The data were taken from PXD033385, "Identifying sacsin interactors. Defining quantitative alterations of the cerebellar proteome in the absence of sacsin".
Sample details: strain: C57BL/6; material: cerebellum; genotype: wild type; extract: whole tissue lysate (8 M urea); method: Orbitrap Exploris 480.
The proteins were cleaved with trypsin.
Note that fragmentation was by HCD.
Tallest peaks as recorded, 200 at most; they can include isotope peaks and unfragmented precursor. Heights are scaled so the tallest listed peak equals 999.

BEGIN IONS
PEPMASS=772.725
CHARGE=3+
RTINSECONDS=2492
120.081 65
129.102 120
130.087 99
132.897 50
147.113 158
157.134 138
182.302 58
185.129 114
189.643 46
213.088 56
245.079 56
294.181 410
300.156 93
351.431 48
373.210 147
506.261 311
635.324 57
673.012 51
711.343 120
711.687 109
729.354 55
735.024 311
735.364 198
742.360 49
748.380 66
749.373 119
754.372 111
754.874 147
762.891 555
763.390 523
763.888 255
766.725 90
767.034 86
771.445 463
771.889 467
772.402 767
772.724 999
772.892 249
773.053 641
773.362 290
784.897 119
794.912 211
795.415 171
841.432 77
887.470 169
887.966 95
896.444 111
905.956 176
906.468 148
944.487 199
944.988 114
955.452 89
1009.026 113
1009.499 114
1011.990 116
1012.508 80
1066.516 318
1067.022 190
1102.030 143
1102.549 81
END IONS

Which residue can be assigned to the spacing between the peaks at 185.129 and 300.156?
Delta = 115.027; match: aspartate (D) (residue mass 115.027).

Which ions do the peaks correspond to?
| m/z | ion |
|---|---|
| 120.081 | F immonium |
| 129.102 | y1-H2O |
| 130.087 | y1-NH3 |
| 147.113 | y1 |
| 157.134 | a2 |
| 185.129 | b2 |
| 213.088 | PD internal |
| 245.079 | DE internal |
| 294.181 | y2 |
| 300.156 | b3 |
| 506.261 | y4 |
| 673.012 | y18³⁺ |
| 711.343 | b7-NH3 |
| 748.380 | y6 |
| 749.373 | b14²⁺ |
| 766.725 | p-H2O³⁺ |
| 772.724 | p³⁺ |
| 773.053 | p³⁺ iso1 |
| 784.897 | b15²⁺ |
| 794.912 | y14²⁺ |
| 795.415 | y14²⁺ iso1 |
| 841.432 | b16²⁺ |
| 887.470 | y16²⁺ |
| 887.966 | y16²⁺ iso1 |
| 905.956 | b17²⁺ |
| 944.487 | y17²⁺ |
| 944.988 | y17²⁺ iso1 |
| 1009.026 | y18²⁺ |
| 1011.990 | b19²⁺ |
| 1066.516 | y19²⁺ |
| 1067.022 | y19²⁺ iso1 |
| 1102.030 | y20²⁺ |

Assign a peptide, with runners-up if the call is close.
IADENGKPRPAFSNALEPDFK [99%]